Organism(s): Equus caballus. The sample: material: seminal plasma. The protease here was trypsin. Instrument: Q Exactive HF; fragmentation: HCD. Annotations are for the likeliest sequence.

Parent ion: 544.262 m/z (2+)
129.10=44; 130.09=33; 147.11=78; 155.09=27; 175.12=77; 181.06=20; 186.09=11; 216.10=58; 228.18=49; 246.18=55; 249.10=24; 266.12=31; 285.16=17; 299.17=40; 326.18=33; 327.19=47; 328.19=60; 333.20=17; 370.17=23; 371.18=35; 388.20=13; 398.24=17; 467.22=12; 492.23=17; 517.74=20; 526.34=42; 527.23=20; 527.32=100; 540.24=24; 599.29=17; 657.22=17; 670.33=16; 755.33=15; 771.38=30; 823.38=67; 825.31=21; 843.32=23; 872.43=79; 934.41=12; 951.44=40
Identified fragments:
872.43 y7
147.11 y1
216.10 b2
129.10 y1-H2O
130.09 y1-NH3
771.38 y6
492.23 y8-NH3^2+
599.29 y4
333.20 y2
670.33 y5
755.33 b7
Suggested sequence: SQTTAHEWK
Confidence in the match: 99%
Competing matches: none
Molecular formula: C47H70N14O16 | Intensity explained: 29% | Bonds covered: 6 of 8 | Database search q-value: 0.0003 | Precursor neutral mass: 1086.509 Da
Probably co-isolated: HQAC[+57.0215]C[+57.0215]VSVK, 2+, precursor 544.75. Ions: y2 246.18, b2 266.12, b5 657.22, y7 823.38, b7 843.32, y8 951.44